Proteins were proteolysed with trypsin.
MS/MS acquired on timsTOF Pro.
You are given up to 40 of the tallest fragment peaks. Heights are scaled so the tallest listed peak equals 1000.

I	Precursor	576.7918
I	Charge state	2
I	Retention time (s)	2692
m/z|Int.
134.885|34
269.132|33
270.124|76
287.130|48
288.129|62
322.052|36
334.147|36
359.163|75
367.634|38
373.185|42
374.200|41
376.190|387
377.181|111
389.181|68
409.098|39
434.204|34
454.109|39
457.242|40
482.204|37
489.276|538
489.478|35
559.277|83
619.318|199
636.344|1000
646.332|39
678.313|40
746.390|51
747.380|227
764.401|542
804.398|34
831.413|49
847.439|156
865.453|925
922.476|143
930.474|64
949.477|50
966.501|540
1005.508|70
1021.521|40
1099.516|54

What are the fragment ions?
270.124 [b2-H2O], 288.129 [b2], 359.163 [y4-NH3], 374.200 [y7-NH3++], 376.190 [y4], 377.181 [int(TQF)], 389.181 [b3], 489.276 [y5], 619.318 [y6-NH3], 636.344 [y6], 746.390 [y7-H2O], 747.380 [y7-NH3], 764.401 [y7], 847.439 [y8-H2O], 865.453 [y8], 949.477 [y9-NH3], 966.501 [y9]

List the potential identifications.
WTTQFIGGSR (99%)

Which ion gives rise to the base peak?
At m/z 636.344: y6, corresponding to the last 6 residues (FIGGSR), charge 1+.